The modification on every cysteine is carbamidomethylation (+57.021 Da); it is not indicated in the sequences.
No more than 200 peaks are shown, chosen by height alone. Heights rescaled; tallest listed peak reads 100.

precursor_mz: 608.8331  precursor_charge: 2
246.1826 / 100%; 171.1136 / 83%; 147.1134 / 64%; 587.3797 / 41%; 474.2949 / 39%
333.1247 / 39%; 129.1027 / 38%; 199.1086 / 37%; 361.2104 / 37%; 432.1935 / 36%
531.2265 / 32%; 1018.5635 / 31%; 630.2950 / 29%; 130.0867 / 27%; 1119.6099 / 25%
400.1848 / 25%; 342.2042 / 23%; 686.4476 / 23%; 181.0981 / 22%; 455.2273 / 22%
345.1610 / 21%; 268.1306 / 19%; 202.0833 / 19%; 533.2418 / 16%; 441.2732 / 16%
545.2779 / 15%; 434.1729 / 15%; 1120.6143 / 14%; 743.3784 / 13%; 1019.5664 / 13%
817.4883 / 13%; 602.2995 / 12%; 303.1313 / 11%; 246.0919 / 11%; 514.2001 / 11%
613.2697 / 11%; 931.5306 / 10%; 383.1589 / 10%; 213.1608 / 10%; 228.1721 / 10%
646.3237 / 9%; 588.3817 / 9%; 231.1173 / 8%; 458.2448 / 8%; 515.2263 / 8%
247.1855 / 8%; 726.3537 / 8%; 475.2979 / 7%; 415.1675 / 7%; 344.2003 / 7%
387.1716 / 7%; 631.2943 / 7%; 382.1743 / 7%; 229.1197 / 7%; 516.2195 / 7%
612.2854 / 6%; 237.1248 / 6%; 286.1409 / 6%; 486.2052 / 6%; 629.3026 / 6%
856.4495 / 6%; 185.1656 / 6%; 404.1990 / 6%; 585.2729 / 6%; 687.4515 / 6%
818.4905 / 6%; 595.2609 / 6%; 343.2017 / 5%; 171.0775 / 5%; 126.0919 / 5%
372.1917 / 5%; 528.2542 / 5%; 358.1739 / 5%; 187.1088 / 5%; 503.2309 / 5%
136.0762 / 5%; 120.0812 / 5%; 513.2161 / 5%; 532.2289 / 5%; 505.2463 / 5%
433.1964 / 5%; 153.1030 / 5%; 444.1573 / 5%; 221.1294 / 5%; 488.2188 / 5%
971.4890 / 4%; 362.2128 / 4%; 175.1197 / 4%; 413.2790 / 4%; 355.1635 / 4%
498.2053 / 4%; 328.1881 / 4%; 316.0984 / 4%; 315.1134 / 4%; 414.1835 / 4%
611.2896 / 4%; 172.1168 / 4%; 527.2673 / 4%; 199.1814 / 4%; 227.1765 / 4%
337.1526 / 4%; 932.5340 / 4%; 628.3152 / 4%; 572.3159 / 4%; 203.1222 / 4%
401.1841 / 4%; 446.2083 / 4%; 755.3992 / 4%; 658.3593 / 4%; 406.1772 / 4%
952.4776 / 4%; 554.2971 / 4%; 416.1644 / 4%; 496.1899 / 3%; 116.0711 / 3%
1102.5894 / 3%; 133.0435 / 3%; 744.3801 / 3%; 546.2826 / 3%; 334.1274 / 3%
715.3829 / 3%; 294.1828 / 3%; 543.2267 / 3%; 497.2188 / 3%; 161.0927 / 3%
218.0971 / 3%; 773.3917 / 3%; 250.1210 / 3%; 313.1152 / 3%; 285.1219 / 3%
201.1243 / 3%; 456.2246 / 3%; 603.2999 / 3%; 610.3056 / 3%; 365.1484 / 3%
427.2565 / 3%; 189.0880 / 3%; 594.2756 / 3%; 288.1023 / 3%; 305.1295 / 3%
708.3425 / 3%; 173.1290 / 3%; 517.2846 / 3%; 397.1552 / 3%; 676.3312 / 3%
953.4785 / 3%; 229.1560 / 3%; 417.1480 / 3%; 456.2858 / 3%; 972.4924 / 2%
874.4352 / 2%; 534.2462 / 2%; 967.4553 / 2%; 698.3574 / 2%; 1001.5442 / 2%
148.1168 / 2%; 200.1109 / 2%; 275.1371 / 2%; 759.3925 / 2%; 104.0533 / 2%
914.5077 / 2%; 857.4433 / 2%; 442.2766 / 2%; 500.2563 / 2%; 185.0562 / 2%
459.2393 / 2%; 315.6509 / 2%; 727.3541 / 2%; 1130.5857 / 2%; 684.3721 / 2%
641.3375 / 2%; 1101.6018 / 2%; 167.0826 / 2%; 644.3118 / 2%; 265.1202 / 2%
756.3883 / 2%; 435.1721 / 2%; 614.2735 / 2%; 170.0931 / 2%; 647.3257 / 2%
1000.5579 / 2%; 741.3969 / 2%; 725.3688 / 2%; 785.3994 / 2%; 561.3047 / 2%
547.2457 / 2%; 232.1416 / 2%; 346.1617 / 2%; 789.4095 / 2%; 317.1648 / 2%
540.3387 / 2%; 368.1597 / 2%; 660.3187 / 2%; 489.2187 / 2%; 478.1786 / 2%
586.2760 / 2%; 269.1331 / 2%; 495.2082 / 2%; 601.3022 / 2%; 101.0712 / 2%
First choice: PTSNMVIIDVK
Probability: 0.99
Mods: none; Molecular formula: C53H93N13O17S; Error: -1.4 ppm; Explained intensity: 75%; Bond coverage: 10 of 10; Protein's organism: Zalophus californianus; Stretches of unproven order: none
Fragment annotation:
104.0533  immonium M
129.1027  y1-H2O
130.0867  y1-NH3
147.1134  y1
148.1168  y1 isotope
161.0927  internal-TS-CO
171.0775  internal-TS-H2O
171.1136  a2
172.1168  a2 isotope
181.0981  b2-H2O
185.1656  internal-VI-CO
189.0880  internal-TS
199.1086  b2
199.1814  internal-II-CO
200.1109  b2 isotope
201.1243  internal-ID-CO
202.0833  internal-SN
203.1222  internal-MV-CO
213.1608  internal-VI
218.0971  internal-NM-CO
227.1765  internal-II
228.1721  y2-H2O
229.1197  internal-ID
229.1560  y2-NH3
231.1173  internal-MV
246.0919  internal-NM
246.1826  y2
247.1855  y2 isotope
268.1306  b3-H2O
269.1331  b3-H2O isotope
285.1219  internal-TSN-H2O
286.1409  b3
303.1313  internal-TSN
315.1134  internal-SNM-H2O
328.1881  internal-IDV
333.1247  internal-SNM
334.1274  internal-SNM isotope
342.2042  internal-IID
343.2017  y3-H2O
344.2003  internal-MVI
345.1610  internal-NMV
346.1617  internal-NMV isotope
361.2104  y3
362.2128  y3 isotope
372.1917  a4
382.1743  b4-H2O
383.1589  b4-NH3
400.1848  b4
401.1841  b4 isotope
432.1935  internal-SNMV
433.1964  internal-SNMV isotope
434.1729  internal-TSNM
435.1721  internal-TSNM isotope
441.2732  internal-VIID
442.2766  internal-VIID isotope
456.2858  y4-H2O
458.2448  internal-NMVI
474.2949  y4
475.2979  y4 isotope
503.2309  a5
513.2161  b5-H2O
514.2001  b5-NH3
531.2265  b5
532.2289  b5 isotope
587.3797  y5
588.3817  y5 isotope
602.2995  a6
603.2999  a6 isotope
612.2854  b6-H2O
613.2697  b6-NH3
614.2735  b6-NH3 isotope
630.2950  b6
631.2943  b6 isotope
686.4476  y6
687.4515  y6 isotope
715.3829  a7
725.3688  b7-H2O
726.3537  b7-NH3
727.3541  b7-NH3 isotope
743.3784  b7
744.3801  b7 isotope
817.4883  y7
818.4905  y7 isotope
914.5077  y8-NH3
931.5306  y8
932.5340  y8 isotope
971.4890  b9
972.4924  b9 isotope
1000.5579  y9-H2O
1001.5442  y9-NH3
1018.5635  y9
1019.5664  y9 isotope
1101.6018  y10-H2O
1102.5894  y10-NH3
1119.6099  y10
1120.6143  y10 isotope

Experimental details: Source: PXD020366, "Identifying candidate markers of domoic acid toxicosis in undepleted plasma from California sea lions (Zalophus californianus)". Sample source (organism): Zalophus californianus. Experimental condition: material: plasma, undepleted. Protease: trypsin. Mass spectrometer used: Orbitrap Fusion Lumos.